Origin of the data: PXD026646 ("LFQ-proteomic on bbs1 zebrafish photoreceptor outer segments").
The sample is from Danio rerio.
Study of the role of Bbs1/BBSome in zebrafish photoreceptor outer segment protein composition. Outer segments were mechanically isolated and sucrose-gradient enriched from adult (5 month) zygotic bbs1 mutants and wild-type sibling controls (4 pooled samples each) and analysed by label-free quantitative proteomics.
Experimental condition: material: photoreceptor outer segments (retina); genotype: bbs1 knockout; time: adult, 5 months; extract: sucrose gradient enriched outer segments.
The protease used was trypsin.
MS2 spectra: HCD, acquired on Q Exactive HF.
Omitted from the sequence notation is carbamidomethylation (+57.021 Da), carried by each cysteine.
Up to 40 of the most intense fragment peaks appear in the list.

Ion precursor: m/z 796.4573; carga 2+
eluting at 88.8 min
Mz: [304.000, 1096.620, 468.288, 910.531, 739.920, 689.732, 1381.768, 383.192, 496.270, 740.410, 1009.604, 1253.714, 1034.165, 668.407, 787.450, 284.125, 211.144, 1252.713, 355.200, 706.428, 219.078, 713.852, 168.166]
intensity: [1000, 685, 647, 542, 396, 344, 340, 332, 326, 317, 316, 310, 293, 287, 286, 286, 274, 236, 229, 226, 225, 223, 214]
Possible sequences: {"LPEGVSVELLSPPVR": "99%"}
PTMs: none
Monoisotopic mass: 1590.8981 Da
Precursor mass error: +1.2 ppm
Bond coverage: 8 of 14
Order not fixed by the main ion series: G4-V5, E8-L9, L10-S11, P12-R15
Ion assignments:
y4: 468.288
y6: 668.407
y8: 910.531
y9: 1009.604
y10: 1096.620
y12: 1252.713
y13: 1381.768
y14++: 739.920
b2: 211.144
b5: 496.270
prec-H2O++: 787.450
int(PEG): 284.125
int(PEGV): 383.192
y12 13C: 1253.714